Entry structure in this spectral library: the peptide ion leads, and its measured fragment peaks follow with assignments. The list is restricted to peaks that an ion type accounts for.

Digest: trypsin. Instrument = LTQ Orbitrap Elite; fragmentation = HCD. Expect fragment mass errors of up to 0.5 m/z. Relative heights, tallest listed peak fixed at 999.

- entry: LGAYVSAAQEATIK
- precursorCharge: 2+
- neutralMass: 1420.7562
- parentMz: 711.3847
#ProductMz int ion
918.55 999 y9
136.14 388 imm. Y
242.16 363 b3
1017.67 356 y10
377.25 292 a4
919.50 283 y9 iso1
171.17 250 b2
760.44 230 y7
831.49 182 y8
1018.65 161 y10 iso1
405.28 151 b4
1180.65 122 y11
432.36 112 y4
476.28 100 a5
561.39 95 y5
1308.70 92 y13
689.42 83 y6
129.14 63 y1-H2O
1181.70 59 y11 iso1
414.45 57 y4-H2O
900.52 56 y9-H2O
147.07 54 y1
END
P(correct): 0.99

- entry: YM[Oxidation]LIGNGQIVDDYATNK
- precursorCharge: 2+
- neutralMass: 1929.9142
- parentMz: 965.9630
#ProductMz int ion
311.15 999 b2
424.21 757 b3
1394.73 660 y13
957.33 280 precursor-H2O(2+)
826.48 268 y7
925.57 255 y8
1507.79 227 y14
1377.70 206 y13-NH3
1620.87 188 y15
1621.83 182 y15 iso1
594.21 182 b5
1395.63 178 y13 iso1
345.15 155 y3-NH3
261.15 151 y2
1508.83 141 y14 iso1
END
P(correct): 0.99

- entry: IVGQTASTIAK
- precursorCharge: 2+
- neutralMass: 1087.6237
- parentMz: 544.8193
#ProductMz int ion
876.53 999 y9
185.19 723 a2
877.56 375 y9 iso1
213.16 336 b2
691.47 198 y7
975.65 124 y10
519.35 83 y5
590.37 83 y6
692.43 55 y7 iso1
859.48 55 y9-NH3
819.49 51 y8
858.52 49 y9-H2O
488.45 49 y10(2+)
976.65 45 y10 iso1
218.14 40 y2
270.20 39 b3
410.38 28 y8(2+)
535.90 27 precursor-H2O(2+)
591.41 25 y6 iso1
432.27 21 y4
331.22 21 y3
398.31 21 b4
147.10 19 y1
520.34 17 y5 iso1
820.48 14 y8 iso1
860.50 14 y9-NH3 iso1
END
P(correct): 0.99

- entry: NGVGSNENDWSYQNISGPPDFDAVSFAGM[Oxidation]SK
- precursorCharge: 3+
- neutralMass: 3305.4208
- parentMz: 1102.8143
#ProductMz int ion
743.54 999 y7
1628.83 489 y16
871.53 459 y17(2+)
1484.99 417 y14
903.21 367 b17-H2O(2+)
1541.89 326 y15
1387.84 316 y13
814.92 278 y16(2+)
1142.64 251 b11-H2O
1028.66 242 y10
234.10 234 y2
END
P(correct): 0.99

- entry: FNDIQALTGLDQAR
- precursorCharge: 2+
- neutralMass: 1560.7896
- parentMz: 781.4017
#ProductMz int ion
377.15 999 b3
1072.68 902 y10
760.44 719 y7
944.58 699 y9
873.57 639 y8
659.47 521 y6
262.12 313 b2
374.19 310 y3
945.61 229 y9 iso1
874.56 219 y8 iso1
1055.67 216 b10-H2O or y10-NH3
462.23 208 a4
175.23 201 y1
761.59 190 y7 iso1
490.23 179 b4
378.14 174 b3 iso1
1300.76 162 y12
671.29 142 b6-H2O
489.22 139 y4
689.39 133 b6
602.26 129 y5
245.12 121 b2-NH3
772.65 117 precursor-H2O(2+)
1185.84 111 y11
1301.72 109 y12 iso1
END
P(correct): 0.99

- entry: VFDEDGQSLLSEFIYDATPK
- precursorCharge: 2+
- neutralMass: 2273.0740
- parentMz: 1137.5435
#ProductMz int ion
1170.61 999 y10
1283.66 907 y11
1484.85 644 y13 iso1
244.18 642 y2
1483.91 579 y13
954.54 538 y8
1171.71 524 y10 iso1
1284.68 508 y11 iso1
219.10 496 a2
1396.74 493 y12
694.42 444 y6
345.29 440 y3
362.25 322 b3
1083.61 314 y9
1397.75 271 y12 iso1
531.28 243 y5
606.32 234 b5
398.24 215 y4-H2O
1084.67 208 y9 iso1
247.18 207 b2
774.19 207 b7-NH3
491.15 192 b4
645.28 175 b6-H2O
463.25 169 a4
1669.86 164 y15 iso1
226.13 163 y2-H2O
973.49 150 b9-H2O
1594.80 143 y14-NH3
1668.79 131 y15
677.32 130 y6-NH3
955.53 124 y8 iso1
1783.90 121 y16
END
P(correct): 0.99